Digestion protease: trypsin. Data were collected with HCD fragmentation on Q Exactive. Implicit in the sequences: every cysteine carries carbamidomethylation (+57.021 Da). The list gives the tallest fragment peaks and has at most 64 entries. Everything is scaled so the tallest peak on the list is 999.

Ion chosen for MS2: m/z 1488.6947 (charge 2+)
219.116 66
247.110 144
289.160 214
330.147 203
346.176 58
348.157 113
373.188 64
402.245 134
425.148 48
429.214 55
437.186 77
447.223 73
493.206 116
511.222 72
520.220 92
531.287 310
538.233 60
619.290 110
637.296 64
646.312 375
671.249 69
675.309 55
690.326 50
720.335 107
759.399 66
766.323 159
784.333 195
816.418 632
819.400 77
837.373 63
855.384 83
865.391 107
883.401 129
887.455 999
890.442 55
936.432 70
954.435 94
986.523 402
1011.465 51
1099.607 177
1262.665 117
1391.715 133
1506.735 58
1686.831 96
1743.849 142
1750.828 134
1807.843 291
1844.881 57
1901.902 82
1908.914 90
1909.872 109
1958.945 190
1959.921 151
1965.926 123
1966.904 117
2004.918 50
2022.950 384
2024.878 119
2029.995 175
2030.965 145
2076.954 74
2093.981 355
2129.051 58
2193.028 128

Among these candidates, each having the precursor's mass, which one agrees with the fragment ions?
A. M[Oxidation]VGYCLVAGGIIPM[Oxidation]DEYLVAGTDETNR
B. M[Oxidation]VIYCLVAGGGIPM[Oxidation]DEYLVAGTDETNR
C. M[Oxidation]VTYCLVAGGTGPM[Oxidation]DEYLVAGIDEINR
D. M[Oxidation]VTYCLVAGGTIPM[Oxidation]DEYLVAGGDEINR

M[Oxidation]VTYCLVAGGTGPM[Oxidation]DEYLVAGIDEINR, choice C. Looking at matched b and y ions, we get 2 for A, 2 for B, 27 for C and 18 for D.

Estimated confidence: secure, 99%
Marked peaks:
219.116	a2+
247.110	b2+
289.160	y2+
330.147	b3-H2O+
348.157	b3+
373.188	CLV internal
402.245	y3+
425.148	TYC internal
437.186	YCL internal
447.223	b4-CH4SO+
493.206	b4-H2O+
511.222	b4+
531.287	y4+
538.233	TYCL internal
646.312	y5+
671.249	b5+
720.335	b6-CH4SO+
759.399	y6+
766.323	b6-H2O+
784.333	b6+
816.418	y7+
819.400	b7-CH4SO+
865.391	b7-H2O+
883.401	b7+
887.455	y8+
890.442	b8-CH4SO+
936.432	b8-H2O+
954.435	b8+
986.523	y9+
1011.465	b9+
1099.607	y10+
1262.665	y11+
1391.715	y12+
1506.735	y13+
1686.831	y15-CH4SO+
1743.849	y16-CH4SO+
1750.828	y15+
1807.843	y16+
1908.914	y17+
1958.945	y19-CH4SO+
1965.926	y18+
2004.918	y19-H2O+
2022.950	y19+
2076.954	y20-NH3+
2093.981	y20+
2129.051	y21-CH4SO+
2193.028	y21+